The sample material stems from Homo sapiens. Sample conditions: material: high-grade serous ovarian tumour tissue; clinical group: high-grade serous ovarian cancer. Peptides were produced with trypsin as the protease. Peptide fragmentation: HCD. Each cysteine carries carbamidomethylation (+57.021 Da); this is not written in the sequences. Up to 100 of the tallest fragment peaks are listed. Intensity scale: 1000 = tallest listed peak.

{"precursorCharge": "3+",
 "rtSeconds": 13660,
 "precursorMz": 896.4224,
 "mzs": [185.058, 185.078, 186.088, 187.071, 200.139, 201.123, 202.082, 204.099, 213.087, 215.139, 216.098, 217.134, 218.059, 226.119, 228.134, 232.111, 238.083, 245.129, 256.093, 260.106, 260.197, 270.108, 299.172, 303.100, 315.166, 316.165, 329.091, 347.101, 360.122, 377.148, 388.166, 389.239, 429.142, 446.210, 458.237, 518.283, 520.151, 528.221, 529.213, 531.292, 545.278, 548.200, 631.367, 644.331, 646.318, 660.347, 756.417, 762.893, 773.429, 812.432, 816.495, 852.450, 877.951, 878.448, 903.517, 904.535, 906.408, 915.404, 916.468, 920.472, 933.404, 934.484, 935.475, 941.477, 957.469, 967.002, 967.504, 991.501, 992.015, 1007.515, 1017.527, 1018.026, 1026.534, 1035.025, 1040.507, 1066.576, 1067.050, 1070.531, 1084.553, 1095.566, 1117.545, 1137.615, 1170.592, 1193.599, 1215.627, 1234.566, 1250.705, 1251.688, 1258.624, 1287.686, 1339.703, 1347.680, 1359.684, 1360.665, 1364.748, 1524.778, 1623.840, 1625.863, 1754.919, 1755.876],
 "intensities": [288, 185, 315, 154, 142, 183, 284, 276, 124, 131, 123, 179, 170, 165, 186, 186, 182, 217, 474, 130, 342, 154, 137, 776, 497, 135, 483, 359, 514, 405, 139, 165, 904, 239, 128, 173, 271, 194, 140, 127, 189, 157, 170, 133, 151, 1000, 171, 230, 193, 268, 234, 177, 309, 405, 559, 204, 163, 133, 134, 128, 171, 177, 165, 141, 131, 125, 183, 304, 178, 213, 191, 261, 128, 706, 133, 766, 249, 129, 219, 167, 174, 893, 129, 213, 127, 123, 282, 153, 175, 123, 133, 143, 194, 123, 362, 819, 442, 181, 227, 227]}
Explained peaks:
y2 260.197
int(NLA) 299.172
b2 303.100
int(SNL) 315.166
int(EGC-H2O) 329.091
int(EGC) 347.101
b3 360.122
int(CNL) 388.166
y3 389.239
int(SNLM) 446.210
y4 518.283
b4 520.151
y5 631.367
y13^2 762.893
y14^2 812.432
y7 816.495
y15^2 877.951
y15^2 iso1 878.448
y8 903.517
y16^2 934.484
y17^2 991.501
y18^2 1035.025
y9 1066.576
y19^2 1084.553
y10 1137.615
y11 1250.705
y12 1364.748
y13 1524.778
y14 1623.840
Best match: (+42.01)-MEGCVSNLMVCNLAYSGKLEELK, probability 99%
Elemental formula: C113H187N29O38S4 | Calculated mass: 2686.2475 Da | From protein: 26S proteasome non-ATPase regulatory subunit 10 (PSMD10, O75832) | Residues: 1-23 | Organism: Homo sapiens | Observed mass: 2686.245 Da